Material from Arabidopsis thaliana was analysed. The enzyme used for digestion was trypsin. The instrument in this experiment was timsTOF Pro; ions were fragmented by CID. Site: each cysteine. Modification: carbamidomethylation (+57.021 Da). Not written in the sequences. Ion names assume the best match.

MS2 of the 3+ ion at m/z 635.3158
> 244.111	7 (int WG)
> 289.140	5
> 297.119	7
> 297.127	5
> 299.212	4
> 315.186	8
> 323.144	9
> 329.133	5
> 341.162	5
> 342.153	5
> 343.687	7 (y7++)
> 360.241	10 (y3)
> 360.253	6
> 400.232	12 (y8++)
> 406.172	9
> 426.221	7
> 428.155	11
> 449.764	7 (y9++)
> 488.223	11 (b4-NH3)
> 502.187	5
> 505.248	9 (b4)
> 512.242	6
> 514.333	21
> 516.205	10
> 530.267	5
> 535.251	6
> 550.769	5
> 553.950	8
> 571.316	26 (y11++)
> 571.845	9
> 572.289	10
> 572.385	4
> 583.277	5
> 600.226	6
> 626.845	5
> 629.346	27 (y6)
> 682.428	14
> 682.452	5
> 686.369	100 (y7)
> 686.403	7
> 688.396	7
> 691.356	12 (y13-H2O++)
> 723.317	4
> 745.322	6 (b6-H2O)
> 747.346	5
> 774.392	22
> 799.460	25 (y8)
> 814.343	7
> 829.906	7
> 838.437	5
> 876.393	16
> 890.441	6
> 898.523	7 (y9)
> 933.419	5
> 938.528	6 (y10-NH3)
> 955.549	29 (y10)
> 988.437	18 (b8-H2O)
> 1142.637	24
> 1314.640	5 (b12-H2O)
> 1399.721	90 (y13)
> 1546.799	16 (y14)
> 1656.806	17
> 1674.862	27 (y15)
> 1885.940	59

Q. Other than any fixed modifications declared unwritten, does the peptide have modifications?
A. No.

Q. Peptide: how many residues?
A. It contains 17 residues.

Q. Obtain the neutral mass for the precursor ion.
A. 1902.926 Da [(m/z − 1.00728) × 3].

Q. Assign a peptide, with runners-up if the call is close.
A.
- QTQFEEWGVIGGPDKGR, confident, 99%